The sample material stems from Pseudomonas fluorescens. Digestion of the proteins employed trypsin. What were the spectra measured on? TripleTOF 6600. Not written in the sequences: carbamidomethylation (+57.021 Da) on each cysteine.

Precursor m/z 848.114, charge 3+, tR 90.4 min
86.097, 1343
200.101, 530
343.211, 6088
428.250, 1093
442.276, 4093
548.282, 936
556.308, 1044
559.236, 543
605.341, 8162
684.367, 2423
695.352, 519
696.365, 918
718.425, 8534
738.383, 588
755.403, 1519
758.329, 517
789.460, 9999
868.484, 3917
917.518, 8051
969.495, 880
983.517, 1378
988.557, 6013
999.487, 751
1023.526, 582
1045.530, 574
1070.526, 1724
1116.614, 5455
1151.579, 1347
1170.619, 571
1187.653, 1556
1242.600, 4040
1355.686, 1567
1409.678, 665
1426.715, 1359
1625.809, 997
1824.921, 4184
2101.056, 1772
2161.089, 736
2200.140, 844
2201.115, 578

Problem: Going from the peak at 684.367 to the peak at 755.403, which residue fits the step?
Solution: The observed gap, 71.036, agrees with the residue mass of alanine (A), 71.037.

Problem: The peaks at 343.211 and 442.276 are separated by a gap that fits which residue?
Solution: The peaks are 99.065 apart, matching valine (V) with residue mass 99.068.

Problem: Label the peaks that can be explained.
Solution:
| m/z | ion |
|---|---|
| 343.211 | y3 +PAR |
| 442.276 | y4 +V |
| 605.341 | y5 +Y |
| 718.425 | y6 +L |
| 789.460 | y7 +A |
| 917.518 | y8 +Q |
| 988.557 | y9 +A |
| 1116.614 | y10 +Q |
| 1187.653 | y11 +A |
| 428.250 | b5 |
| 556.308 | b6 +Q |
| 684.367 | b7 +Q |
| 755.403 | b8 +A |
| 868.484 | b9 +I |
| 983.517 | b10 +D |
| 1242.600 | b13 +SGD |
| 1355.686 | b14 +L |
| 1426.715 | b15 +A |
| 1625.809 | b17 +QA |
| 1824.921 | b19 +QA |
| 2101.056 | b21 +LY |
| 2200.140 | b22 +V |
| 1170.619 | y11-NH3 |
| 738.383 | b8-NH3 |
| 1409.678 | b15-NH3 |
| 200.101 | int QA |
| 86.097 | Imm-L/I |

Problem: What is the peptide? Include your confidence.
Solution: AATALQQAIDSGDLAQAQALYVPAR (very high)